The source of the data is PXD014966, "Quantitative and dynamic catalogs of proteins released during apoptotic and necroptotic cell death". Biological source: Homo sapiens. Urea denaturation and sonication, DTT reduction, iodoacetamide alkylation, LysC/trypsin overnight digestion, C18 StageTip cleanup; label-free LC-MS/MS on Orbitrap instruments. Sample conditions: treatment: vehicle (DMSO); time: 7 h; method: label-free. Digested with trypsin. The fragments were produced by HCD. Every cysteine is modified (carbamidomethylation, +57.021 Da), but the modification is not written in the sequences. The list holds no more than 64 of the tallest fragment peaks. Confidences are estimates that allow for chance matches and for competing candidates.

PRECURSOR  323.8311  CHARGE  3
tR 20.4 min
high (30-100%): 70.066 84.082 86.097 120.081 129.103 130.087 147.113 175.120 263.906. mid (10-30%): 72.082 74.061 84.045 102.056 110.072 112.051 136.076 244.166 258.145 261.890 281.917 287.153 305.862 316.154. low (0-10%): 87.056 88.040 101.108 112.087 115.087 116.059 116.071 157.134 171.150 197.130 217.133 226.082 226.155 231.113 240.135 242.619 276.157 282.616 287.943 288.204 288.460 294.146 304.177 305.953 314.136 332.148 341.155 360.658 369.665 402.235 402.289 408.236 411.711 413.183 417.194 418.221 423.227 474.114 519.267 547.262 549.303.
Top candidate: FRNEFEK
Confidence: very high, 99%
Modifications: none
Molecular formula: C44H64N12O13
Calculated monoisotopic mass: 968.4716 Da
Error: -0.1 ppm
Explained intensity: 45%
Cleavages seen: 6 of 6
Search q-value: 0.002
Source protein: Phytanoyl-CoA dioxygenase, peroxisomal (PHYH, O14832)
Protein positions: 81-87
Stretches of unproven order: none
Ion assignments: 120.08 (imm F), 84.08 (imm K-NH3), 129.10 (y1-H2O), 147.11 (y1), 130.09 (y1-NH3), 84.05 (imm E-H2O), 102.06 (imm E), 258.15 (y2-H2O), 74.06 (y1²⁺), 287.15 (b2-NH3), 418.22 (b3), 87.06 (imm N), 304.18 (b2), 547.26 (b4), 276.16 (y2), 112.09 (imm R-NH3), 423.23 (y3), 411.71 (y6²⁺), 101.11 (imm K), 519.27 (a4)